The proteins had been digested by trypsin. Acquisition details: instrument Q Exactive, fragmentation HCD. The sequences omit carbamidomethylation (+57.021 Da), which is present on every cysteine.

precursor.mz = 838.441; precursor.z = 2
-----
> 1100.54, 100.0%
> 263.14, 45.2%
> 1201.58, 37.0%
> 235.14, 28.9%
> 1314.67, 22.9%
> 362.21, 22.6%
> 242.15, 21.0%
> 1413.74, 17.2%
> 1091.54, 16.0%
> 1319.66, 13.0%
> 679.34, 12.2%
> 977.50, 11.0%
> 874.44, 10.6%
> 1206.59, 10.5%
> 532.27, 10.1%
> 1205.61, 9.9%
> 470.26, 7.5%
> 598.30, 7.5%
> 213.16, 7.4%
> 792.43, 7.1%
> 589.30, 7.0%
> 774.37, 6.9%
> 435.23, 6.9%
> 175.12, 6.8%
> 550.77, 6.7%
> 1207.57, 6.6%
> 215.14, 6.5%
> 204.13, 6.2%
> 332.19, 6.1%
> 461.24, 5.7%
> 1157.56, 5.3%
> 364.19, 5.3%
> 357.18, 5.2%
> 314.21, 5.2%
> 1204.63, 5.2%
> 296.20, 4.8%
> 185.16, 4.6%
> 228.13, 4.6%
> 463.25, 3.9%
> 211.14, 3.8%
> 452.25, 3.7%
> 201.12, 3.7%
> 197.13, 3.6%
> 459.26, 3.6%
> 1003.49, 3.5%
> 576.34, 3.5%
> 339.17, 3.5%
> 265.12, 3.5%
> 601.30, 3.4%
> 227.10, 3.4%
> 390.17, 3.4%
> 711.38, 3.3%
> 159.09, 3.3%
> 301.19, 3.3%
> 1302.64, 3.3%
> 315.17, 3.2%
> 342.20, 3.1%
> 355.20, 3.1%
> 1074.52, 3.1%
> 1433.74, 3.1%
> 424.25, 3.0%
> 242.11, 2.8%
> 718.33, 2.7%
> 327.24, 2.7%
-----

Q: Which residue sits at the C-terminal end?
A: Residue: arginine (R).

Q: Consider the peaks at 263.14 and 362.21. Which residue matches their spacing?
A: The gap equals 99.07 and corresponds to valine (V), which has a residue mass of 99.07.

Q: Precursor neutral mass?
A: 1674.867 Da, calculated as (m/z − 1.00728) × 2.

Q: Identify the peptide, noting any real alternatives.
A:
* YVVLTPEYIYPYR (confidence 0.99)

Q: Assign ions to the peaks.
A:
m/z 175.12: y1
m/z 185.16: int VL-CO
m/z 197.13: int LT-H2O
m/z 213.16: int VL
m/z 215.14: int LT
m/z 227.10: int PE
m/z 235.14: a2
m/z 263.14: b2
m/z 362.21: b3
m/z 390.17: int PEY
m/z 435.23: y3
m/z 550.77: y8++
m/z 576.34: b5
m/z 598.30: y4
m/z 601.30: y9++
m/z 711.38: y5
m/z 874.44: y6
m/z 1003.49: y7
m/z 1100.54: y8
m/z 1201.58: y9
m/z 1314.67: y10
m/z 1413.74: y11

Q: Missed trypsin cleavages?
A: None present.

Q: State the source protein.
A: Pyrophosphate--fructose 6-phosphate 1-phosphotransferase subunit beta (LOC104242303, A0A1U7XXK2, Nicotiana sylvestris), residues 147 to 159; number of other genes with the same peptide: 2.

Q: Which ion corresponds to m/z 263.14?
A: m/z 263.14 = b2; the first 2 residues (YV), charge 1+.

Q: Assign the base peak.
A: The ion y8 gives the peak at m/z 1100.54; it corresponds to the last 8 residues (PEYIYPYR), charge 1+.